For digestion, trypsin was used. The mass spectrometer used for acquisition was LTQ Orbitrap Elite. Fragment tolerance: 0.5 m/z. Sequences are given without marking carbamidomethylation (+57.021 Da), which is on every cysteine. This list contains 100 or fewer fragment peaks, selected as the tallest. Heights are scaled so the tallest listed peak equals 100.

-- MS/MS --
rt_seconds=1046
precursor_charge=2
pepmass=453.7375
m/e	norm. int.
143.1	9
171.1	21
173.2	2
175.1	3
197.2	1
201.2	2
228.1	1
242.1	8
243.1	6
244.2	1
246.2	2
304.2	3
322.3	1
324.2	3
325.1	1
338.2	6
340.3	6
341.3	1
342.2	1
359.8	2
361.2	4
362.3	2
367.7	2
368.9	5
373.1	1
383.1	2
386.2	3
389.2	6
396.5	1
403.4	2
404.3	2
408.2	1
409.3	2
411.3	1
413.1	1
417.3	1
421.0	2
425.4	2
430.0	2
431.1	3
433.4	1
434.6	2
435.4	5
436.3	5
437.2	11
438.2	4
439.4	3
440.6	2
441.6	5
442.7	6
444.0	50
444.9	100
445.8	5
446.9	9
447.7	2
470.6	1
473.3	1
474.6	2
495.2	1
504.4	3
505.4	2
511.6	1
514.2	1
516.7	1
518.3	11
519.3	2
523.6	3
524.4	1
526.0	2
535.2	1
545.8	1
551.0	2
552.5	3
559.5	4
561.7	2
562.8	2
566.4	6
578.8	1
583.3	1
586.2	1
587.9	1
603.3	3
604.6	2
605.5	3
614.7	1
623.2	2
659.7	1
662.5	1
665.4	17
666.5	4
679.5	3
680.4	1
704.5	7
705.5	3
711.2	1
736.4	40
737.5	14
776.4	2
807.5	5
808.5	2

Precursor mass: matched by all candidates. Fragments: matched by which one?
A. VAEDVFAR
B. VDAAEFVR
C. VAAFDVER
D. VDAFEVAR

VAAFDVER, listed as C. Looking at matched b and y ions, we get 9 for A, 4 for B, 14 for C and 6 for D.

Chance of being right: 99%
Ions assigned:
175.1  y1
304.2  y2
403.4  y3
518.3  y4
665.4  y5
736.4  y6
807.5  y7
171.1  b2
242.1  b3
389.2  b4
504.4  b5
603.3  b6
386.2  y3-NH3
143.1  a2
361.2  a4
444.9  p-H2O^2
519.3  y4+i
666.5  y5+i
737.5  y6+i
808.5  y7+i